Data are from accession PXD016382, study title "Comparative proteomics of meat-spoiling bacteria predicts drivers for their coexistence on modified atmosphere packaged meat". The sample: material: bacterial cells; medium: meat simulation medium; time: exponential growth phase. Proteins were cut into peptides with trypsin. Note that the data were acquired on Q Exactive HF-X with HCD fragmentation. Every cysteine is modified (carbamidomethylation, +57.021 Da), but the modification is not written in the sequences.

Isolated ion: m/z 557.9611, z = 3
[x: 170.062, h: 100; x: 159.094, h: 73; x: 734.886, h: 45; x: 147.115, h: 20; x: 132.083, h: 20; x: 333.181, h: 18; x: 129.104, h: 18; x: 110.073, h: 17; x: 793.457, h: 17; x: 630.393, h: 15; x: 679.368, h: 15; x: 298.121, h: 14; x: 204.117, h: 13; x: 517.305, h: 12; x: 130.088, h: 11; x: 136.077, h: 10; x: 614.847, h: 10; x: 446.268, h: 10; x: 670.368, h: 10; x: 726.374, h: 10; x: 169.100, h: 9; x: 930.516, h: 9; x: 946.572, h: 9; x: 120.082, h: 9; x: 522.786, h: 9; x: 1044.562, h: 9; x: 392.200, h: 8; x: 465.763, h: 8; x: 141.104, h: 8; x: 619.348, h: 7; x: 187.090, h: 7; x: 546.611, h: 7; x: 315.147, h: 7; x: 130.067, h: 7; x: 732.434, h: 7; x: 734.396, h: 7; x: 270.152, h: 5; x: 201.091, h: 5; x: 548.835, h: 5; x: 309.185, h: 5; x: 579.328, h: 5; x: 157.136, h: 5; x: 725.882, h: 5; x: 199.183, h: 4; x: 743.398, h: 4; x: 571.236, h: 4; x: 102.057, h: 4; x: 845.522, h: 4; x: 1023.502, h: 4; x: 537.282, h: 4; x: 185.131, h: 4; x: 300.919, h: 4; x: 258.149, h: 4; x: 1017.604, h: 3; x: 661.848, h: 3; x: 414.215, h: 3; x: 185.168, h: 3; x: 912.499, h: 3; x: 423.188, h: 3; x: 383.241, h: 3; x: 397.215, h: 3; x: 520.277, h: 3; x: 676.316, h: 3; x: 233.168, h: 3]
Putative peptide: WQEAINHYLALGEK
Assignment confidence: almost certain, 99%
Molecular formula: C77H114N20O22
Precursor mass error: +11.8 ppm
Explained intensity: 58%
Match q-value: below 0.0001
Measured neutral mass: 1670.861 Da
Order not fixed by the main ion series: G12-E13
Fragment annotation:
  159.094 W immonium
  734.886 y13-NH3++
  147.115 y1
  333.181 y3
  129.104 y1-H2O
  110.073 H immonium
  793.457 y7
  630.393 y6
  679.368 y12++
  298.121 b2-NH3
  517.305 y5
  130.088 y1-NH3
  136.077 Y immonium
  614.847 y11++
  446.268 y4
  670.368 y12-H2O++
  930.516 y8
  522.786 y9++
  1044.562 y9
  465.763 y8++
  315.147 b2
  130.067 y2-NH3++
  734.396 y13-H2O++
  201.091 int(EA)
  579.328 y10++
  157.136 int(AI-CO)
  743.398 y13++
  102.057 E immonium
  185.131 int(AI)
  258.149 y2-H2O
  912.499 y8-H2O